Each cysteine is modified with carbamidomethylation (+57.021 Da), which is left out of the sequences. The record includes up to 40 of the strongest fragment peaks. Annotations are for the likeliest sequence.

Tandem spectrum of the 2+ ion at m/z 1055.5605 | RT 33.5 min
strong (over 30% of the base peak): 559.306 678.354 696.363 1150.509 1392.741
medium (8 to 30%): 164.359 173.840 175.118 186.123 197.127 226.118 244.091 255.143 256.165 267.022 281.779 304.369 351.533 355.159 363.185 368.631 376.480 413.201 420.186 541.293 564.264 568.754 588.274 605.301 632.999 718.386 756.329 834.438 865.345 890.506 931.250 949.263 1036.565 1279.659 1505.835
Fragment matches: 363.185 (y3 +TDK) | 559.306 (y5 +PV) | 696.363 (y6 +H) | 1036.565 (y9 +IQV) | 1279.659 (y11 +QD) | 1392.741 (y12 +L) | 1505.835 (y13 +I) | 186.123 (b2 +GK) | 605.301 (b6) | 718.386 (b7 +I) | 541.293 (y5-H2O) | 678.354 (y6-H2O) | 255.143 (b3-H2O) | 588.274 (b6-NH3) | 197.127 (PV internal) | 244.091 (QD internal) | 413.201 (PVTD internal) | 420.186 (SFNA internal)
Candidate: GKSFNAILQDIQVHPVTDK (90%)
Formula: C94H152N26O29
Calculated mass: 2109.1219 Da
Bond coverage: 8 of 18
Stretches of unproven order: G1-K2, S3-A6, Q9-D10, I11-V13, P15-V16, T17-K19

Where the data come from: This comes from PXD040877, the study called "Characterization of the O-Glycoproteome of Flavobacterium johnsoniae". Sample origin: Flavobacterium johnsoniae UW101. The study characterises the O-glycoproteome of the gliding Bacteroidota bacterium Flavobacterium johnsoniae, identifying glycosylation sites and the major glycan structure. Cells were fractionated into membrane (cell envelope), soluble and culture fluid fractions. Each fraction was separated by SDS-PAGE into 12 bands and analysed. The sample: strain: UW101; material: soluble fraction; extract: SDS-PAGE gel bands, trypsin digest. Cleaved with trypsin. Source instrument: Orbitrap Fusion Lumos.